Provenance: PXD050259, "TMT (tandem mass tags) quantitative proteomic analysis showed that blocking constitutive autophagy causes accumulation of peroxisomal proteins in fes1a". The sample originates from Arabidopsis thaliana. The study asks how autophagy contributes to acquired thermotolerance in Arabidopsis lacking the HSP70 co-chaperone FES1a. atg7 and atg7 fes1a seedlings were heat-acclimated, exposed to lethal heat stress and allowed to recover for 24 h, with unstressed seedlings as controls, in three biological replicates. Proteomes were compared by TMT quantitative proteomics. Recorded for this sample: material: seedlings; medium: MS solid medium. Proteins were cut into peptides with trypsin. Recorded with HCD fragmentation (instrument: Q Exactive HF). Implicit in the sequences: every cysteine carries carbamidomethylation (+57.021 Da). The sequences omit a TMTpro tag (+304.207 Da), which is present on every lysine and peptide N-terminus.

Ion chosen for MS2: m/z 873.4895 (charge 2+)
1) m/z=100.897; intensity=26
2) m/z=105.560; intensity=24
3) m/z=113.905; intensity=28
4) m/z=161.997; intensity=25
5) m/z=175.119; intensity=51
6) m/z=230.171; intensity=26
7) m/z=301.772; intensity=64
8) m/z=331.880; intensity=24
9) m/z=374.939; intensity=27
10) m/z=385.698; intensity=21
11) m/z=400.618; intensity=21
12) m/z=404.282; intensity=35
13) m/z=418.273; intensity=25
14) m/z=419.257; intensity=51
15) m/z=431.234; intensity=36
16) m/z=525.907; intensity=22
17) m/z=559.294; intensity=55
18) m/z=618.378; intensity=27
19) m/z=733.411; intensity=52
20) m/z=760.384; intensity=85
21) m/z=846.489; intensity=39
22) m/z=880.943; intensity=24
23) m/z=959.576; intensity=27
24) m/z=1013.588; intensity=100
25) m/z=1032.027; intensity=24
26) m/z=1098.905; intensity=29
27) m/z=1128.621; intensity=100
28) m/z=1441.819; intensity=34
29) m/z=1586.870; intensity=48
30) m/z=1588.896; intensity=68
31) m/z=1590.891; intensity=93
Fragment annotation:
y1: 175.119
y4: 431.234
y5: 559.294
y9: 1013.588
b1: 404.282
b3: 618.378
b4: 733.411
b5: 846.489
b6: 959.576
y7-NH3²⁺: 385.698
Leading candidate: VVDDILVEQGAQR 0.99
Mods: only the fixed ones | Formula: C69[13C]7H129N19[15N]2O25 | Monoisotopic mass: 1744.9644 Da | Share of listed intensity explained: 34% | Backbone bonds with an ion: 8 of 12 | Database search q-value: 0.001 | Precursor neutral mass: 1744.964 Da